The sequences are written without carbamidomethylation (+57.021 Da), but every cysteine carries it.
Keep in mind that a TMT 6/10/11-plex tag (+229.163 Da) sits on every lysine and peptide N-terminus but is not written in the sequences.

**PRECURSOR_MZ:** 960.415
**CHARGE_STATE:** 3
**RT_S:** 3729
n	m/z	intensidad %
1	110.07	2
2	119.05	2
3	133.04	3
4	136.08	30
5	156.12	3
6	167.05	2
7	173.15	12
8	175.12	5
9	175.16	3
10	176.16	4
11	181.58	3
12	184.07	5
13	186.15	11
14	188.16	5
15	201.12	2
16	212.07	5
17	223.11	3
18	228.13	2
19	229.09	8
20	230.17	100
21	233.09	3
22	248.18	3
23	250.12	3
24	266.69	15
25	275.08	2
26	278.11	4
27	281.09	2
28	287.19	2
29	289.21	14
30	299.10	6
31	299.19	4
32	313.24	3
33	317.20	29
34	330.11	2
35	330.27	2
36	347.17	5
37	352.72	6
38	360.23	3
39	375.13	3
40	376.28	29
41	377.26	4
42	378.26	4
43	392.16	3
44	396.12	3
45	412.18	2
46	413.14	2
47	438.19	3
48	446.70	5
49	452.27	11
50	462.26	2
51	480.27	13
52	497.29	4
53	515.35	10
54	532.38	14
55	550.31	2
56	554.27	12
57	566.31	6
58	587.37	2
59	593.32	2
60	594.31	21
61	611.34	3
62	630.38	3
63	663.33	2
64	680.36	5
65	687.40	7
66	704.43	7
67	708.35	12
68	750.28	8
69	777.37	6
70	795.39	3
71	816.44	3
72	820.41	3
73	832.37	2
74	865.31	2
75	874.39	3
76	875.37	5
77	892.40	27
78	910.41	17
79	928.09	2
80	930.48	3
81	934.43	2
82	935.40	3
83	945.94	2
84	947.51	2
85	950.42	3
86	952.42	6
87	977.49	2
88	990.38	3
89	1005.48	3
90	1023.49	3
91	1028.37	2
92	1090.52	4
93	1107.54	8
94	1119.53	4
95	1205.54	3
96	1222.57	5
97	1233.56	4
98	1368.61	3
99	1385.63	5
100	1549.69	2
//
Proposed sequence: SYNNS(ph)DINNYYDCNEGDRK 0.65 / SYNNSDINNY(ph)YDCNEGDRK 0.35
Annotated peaks (best match):
  133.04 imm. C(cam)
  136.08 imm. Y
  228.13 int IN
  229.09 int NN
  230.17 intact tag
  250.12 int YN-28
  266.69 y2^2
  275.08 int CN
  278.11 int YN
  289.21 a1
  317.20 b1
  352.72 y4^2
  376.28 y1
  392.16 int YNN
  396.12 int S(ph)DI
  452.27 a2
  462.26 b2-18
  480.27 b2
  515.35 y2-17
  532.38 y2
  554.27 y7^2
  566.31 a3
  594.31 b3
  630.38 y3-17
  680.36 a4
  687.40 y4-17
  704.43 y4
  708.35 b4
  777.37 b5-98
  816.44 y5-17
  892.40 b6-98
  930.48 y6-17
  947.51 y6
  990.38 b6
  1005.48 b7-98
  1090.52 y7-17
  1107.54 y7
  1119.53 b8-98
  1205.54 y8-17
  1222.57 y8
  1233.56 b9-98
  1368.61 y9-17
  1385.63 y9

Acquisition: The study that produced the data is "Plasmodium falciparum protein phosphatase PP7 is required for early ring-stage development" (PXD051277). Sample origin: Plasmodium falciparum 3D7. Recorded for this sample: strain: 3D7 DiCre PP7-HA:loxP; material: schizonts (saponin-lysed parasite pellet); medium: RPMI 1640 with Albumax II in human erythrocytes; extract: SMOAC phosphopeptide enrichment, basic reversed-phase fractionation; tmt channels: vehicle (DMSO) vs rapamycin-induced PP7 disruption, 5 each; fraction: fraction 4. The proteins had been digested by trypsin. Fragment spectra were generated by HCD and measured on Orbitrap Eclipse.